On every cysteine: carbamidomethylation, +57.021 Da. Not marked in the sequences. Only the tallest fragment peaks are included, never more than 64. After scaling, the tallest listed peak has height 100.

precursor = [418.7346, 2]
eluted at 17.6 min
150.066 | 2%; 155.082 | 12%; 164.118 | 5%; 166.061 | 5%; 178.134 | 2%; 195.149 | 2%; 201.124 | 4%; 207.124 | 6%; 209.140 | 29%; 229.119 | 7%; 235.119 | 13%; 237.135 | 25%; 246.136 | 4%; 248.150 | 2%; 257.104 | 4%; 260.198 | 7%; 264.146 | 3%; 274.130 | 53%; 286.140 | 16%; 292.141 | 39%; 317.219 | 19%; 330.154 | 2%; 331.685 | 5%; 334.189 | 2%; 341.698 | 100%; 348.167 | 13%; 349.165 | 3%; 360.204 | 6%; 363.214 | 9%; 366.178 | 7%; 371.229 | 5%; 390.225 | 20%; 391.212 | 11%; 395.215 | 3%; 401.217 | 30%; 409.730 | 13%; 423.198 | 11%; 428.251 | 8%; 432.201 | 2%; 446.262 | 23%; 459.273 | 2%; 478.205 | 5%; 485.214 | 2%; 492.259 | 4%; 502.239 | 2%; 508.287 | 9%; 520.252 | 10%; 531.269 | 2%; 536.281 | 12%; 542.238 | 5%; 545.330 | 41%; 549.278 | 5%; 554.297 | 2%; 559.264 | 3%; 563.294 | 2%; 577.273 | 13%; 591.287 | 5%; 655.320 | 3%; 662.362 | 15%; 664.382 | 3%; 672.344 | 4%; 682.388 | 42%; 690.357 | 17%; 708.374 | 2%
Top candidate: HPGVAEVK (0.55); or HPGVEAVK (0.35)
These differ by one swap of neighbours.
Peak identities under the best match:
PG internal 155.082
EV-28 internal 201.124
a(2) 207.124
EV internal 229.119
b(2) 235.119
a(3) 264.146
b(3)-18 274.130
b(3) 292.141
a(4) 363.214
b(4) 391.212
p-18^2+ 409.730
y(4)-18 428.251
y(4) 446.262
y(5) 545.330
a(6) 563.294
b(6) 591.287
a(7) 662.362
b(7)-18 672.344
b(7) 690.357

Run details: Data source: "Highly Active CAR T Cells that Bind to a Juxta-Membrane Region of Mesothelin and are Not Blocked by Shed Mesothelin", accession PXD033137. The sample is from Homo sapiens. Recorded for this sample: extract: anti-MSLN affinity-purified shed MSLN, trypsin digest; fraction: fraction 4. Proteolysis: trypsin. Instrument of acquisition: Orbitrap Fusion.